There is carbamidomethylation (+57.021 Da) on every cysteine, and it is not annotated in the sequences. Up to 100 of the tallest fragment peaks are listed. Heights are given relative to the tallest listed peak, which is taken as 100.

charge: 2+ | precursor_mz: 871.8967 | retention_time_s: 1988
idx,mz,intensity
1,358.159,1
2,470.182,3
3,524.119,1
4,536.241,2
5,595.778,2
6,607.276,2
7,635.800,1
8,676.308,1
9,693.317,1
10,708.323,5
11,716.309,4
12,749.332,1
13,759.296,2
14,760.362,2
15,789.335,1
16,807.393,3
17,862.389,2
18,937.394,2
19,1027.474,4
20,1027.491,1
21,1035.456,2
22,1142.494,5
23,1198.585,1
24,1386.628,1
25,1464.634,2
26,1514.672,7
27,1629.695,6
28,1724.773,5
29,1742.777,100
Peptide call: IDEDKDGYVTAEEMK (very strong)
Modifications: none
Calculated monoisotopic mass: 1741.7716 Da
Precursor error: +4.1 ppm
Matched intensity: 85%
Cleavages seen: 10 of 14
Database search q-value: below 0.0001
Protein: Calumenin b (calub, A0A8C9X8M5)
Residues: 80-94
Precursor neutral mass: 1741.779 Da
Marked peaks: {"1742.777": "p", "1514.672": "y13", "1629.695": "y14", "708.323": "y6", "1142.494": "y10", "716.309": "b6", "1027.474": "y9", "807.393": "y7", "536.241": "y4", "1035.456": "b9", "607.276": "y5", "358.159": "b3", "749.332": "y13-17^2", "635.800": "y11^2", "693.317": "y12^2"}

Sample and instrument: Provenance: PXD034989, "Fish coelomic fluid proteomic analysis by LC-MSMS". Protease used: trypsin. Data were collected on timsTOF Pro.